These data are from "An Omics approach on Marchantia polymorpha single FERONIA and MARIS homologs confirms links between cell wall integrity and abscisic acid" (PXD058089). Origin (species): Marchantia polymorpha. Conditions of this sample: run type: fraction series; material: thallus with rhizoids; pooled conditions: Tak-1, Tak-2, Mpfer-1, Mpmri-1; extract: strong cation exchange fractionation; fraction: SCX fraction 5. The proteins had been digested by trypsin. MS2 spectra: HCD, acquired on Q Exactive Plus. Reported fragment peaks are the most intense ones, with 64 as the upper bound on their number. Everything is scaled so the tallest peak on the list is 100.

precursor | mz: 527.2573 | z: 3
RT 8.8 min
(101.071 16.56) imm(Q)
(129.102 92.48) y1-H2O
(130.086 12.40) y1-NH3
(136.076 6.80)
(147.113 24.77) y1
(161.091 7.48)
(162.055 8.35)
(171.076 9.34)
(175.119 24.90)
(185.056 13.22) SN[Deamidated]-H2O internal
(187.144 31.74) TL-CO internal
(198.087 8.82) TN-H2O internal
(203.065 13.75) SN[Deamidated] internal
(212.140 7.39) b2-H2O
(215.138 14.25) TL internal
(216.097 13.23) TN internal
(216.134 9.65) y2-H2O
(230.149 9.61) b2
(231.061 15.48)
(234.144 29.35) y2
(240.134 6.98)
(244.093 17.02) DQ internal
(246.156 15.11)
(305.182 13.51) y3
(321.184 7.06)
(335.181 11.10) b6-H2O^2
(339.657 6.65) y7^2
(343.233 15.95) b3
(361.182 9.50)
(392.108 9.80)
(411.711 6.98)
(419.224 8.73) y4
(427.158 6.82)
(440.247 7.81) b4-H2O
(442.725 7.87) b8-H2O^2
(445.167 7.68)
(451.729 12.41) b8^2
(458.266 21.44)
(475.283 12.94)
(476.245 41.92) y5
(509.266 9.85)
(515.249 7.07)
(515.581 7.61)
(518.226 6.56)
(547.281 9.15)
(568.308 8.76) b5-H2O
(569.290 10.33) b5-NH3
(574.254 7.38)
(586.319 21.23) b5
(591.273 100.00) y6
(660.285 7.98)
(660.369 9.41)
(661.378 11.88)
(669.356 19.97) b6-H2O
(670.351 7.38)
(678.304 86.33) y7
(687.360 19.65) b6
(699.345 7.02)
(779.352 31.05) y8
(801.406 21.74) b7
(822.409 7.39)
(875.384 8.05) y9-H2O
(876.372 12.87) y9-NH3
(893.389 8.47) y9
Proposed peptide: KTLDQTNTSN[Deamidated]GNASK (confidence 0.99)
Mods: deamidation on N10; Formula: C62H106N20O28; Calculated monoisotopic mass: 1578.7485 Da; Precursor error: +1.0 ppm; Backbone bonds with an ion: 12 of 14; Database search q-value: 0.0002; Measured neutral mass: 1578.750 Da